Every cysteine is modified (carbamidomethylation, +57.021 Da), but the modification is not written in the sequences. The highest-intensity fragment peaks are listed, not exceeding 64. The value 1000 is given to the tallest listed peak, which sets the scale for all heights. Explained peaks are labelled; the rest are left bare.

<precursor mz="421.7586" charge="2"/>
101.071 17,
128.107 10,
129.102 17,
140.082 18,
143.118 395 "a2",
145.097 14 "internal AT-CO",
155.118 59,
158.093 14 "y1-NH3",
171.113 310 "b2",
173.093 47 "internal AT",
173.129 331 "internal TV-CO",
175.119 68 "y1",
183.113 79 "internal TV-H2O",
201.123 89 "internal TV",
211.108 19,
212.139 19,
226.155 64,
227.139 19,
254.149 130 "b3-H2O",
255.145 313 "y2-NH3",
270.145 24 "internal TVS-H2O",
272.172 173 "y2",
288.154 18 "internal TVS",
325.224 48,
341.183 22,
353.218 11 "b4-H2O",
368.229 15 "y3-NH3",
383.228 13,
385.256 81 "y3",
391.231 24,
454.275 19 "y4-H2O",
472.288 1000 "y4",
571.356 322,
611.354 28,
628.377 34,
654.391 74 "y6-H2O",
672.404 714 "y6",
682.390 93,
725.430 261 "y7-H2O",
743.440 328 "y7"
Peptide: VATVSLPR
Chance of being right: 0.95
Mods: none | Molecular formula: C37H67N11O11 | Monoisotopic mass: 841.5022 Da | Precursor error: +0.6 ppm | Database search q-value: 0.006 | Stretches of unproven order: T3-V4

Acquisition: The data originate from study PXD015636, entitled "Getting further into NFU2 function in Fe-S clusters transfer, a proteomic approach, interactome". Sample origin: Arabidopsis thaliana. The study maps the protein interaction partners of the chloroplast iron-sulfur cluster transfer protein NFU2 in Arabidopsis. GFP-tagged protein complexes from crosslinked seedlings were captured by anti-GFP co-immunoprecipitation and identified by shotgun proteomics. Sample details: material: aerial tissues of seedlings; time: 2 weeks old; extract: anti-GFP co-immunoprecipitation after formaldehyde crosslinking. Proteins were proteolysed with trypsin. For these measurements the instrument was Q Exactive. Where isotope peaks gave a fragment's charge, it was converted to its singly charged m/z.